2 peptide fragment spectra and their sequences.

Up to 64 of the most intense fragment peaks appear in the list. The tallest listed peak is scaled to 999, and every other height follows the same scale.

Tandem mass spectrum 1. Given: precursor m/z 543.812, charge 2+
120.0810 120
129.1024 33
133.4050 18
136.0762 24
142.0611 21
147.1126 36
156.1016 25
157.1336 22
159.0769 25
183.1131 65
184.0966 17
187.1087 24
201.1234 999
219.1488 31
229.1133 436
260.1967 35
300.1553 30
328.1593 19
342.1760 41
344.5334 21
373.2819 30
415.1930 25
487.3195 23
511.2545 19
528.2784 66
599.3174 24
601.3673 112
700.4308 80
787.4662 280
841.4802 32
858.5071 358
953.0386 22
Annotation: 129.1024 (y1-H2O); 147.1126 (y1); 159.0769 (int(AS)); 187.1087 (int(SV)); 201.1234 (a2); 260.1967 (y2); 300.1553 (b3); 328.1593 (int(VNN)); 342.1760 (int(NNL)); 373.2819 (y3); 415.1930 (int(SVNN)); 487.3195 (y4); 601.3673 (y5); 700.4308 (y6); 787.4662 (y7); 841.4802 (y8-NH3); 858.5071 (y8)
Rank 1: DLASVNNLLK, 99%
Monoisotopic mass: 1085.6081 Da; Cleavages seen: 8 of 9; Order not fixed by the main ion series: D1-L2

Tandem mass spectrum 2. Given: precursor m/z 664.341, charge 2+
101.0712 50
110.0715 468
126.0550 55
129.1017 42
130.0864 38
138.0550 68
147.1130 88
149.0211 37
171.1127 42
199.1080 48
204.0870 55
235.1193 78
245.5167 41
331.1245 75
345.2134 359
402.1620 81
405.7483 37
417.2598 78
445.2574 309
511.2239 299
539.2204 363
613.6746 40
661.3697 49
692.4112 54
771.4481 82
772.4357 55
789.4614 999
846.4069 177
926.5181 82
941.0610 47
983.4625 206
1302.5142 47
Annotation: 101.0712 (Q immonium); 110.0715 (H immonium); 129.1017 (y1-H2O); 130.0864 (y1-NH3); 147.1130 (y1); 171.1127 (int(PT-CO)); 199.1080 (int(PT)); 235.1193 (int(HP)); 331.1245 (b3); 345.2134 (y3); 402.1620 (b4); 445.2574 (int(HPPI)); 511.2239 (a5); 539.2204 (b5); 692.4112 (y6); 771.4481 (y7-H2O); 772.4357 (y7-NH3); 789.4614 (y7); 846.4069 (b8); 926.5181 (y8); 983.4625 (b9)
Rank 1: SDQAHPPIHPTK, 99%
Monoisotopic mass: 1326.6680 Da; Cleavages seen: 7 of 11; Order not fixed by the main ion series: S1-Q3, P7-I8, P10-T11

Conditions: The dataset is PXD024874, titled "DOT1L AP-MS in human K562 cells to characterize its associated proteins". The origin of the sample is Homo sapiens. The study characterises proteins associated with the histone methyltransferase DOT1L in the human leukemia cell line K562. Nuclear extracts were immunoprecipitated with a DOT1L antibody or control IgG, and the co-precipitated proteins were identified by mass spectrometry. Sample details: strain: K562; material: nuclear extract; extract: co-immunoprecipitation. The proteins underwent trypsin digestion. Note that the instrument was Q Exactive.